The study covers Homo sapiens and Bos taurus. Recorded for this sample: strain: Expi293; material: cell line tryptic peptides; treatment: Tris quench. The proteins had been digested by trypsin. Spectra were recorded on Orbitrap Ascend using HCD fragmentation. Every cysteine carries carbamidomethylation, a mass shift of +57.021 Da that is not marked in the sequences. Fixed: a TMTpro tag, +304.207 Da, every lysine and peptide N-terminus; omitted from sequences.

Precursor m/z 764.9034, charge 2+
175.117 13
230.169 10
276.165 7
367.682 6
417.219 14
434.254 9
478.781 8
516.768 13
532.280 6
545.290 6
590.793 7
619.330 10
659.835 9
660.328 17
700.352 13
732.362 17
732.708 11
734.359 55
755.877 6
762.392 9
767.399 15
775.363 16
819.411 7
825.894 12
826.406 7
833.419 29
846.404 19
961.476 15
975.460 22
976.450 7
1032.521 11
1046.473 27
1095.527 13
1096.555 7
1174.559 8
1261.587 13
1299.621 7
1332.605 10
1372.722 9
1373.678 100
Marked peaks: 175.12 (y1 +R); 434.25 (b1 +E); 762.39 (b5); 819.41 (b6 +G)
Best hit: EAGAEGPPAGAAAR
Est. probability: 90%
Competing matches: none found
Formula: C58[13C]7H106N18[15N]2O22
Explained intensity: 6%
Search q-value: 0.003
Protein match: Erythroid differentiation-related factor 1 (EDRF1, Q3B7T1)
Protein positions: 6-19
Taxon: Homo sapiens
Residues whose order the peaks leave open: A2-E5, P7-A13
Probably mixed in: DAQDVQASQAEADQQQTR (3+), giving 276.17 (y2); 532.28 (y4); 846.40 (y7); 1032.52 (b7); 1332.61 (y12)